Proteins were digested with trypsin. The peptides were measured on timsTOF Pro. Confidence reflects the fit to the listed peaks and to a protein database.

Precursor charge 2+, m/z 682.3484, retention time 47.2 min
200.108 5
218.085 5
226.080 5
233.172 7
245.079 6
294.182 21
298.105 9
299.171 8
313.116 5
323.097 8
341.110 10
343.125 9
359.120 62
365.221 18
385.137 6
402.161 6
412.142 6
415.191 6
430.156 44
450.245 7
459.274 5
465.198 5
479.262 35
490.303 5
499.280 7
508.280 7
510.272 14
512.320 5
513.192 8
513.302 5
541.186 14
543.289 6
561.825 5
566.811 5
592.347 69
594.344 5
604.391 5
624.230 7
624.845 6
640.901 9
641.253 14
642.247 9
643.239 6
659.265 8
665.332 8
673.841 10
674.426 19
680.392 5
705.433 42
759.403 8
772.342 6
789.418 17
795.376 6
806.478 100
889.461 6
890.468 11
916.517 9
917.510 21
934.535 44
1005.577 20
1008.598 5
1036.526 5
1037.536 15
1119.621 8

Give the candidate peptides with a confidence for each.
DENAQTIINAFK
Chance of being right: 0.99

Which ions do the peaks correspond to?
- 245.079: b2
- 294.182: y2
- 299.171: int(INA)
- 341.110: b3-H2O
- 359.120: b3
- 365.221: y3
- 402.161: a4
- 412.142: b4-H2O
- 415.191: int(NAQT)
- 430.156: b4
- 479.262: y4
- 541.186: b5-NH3
- 592.347: y5
- 641.253: b6-H2O
- 642.247: b6-NH3
- 659.265: b6
- 673.841: precursor-NH3(2+)
- 705.433: y6
- 772.342: b7
- 806.478: y7
- 916.517: y8-H2O
- 917.510: y8-NH3
- 934.535: y8
- 1005.577: y9
- 1119.621: y10

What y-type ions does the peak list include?
y2, y3, y4, y5, y6, y7, y8, y9 and y10.

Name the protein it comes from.
DUF4136 domain-containing protein (GKD17_04660, A0A858XJM5), residues 68 to 79; the same sequence is also encoded elsewhere (other genes: 2).

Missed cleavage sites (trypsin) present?
None.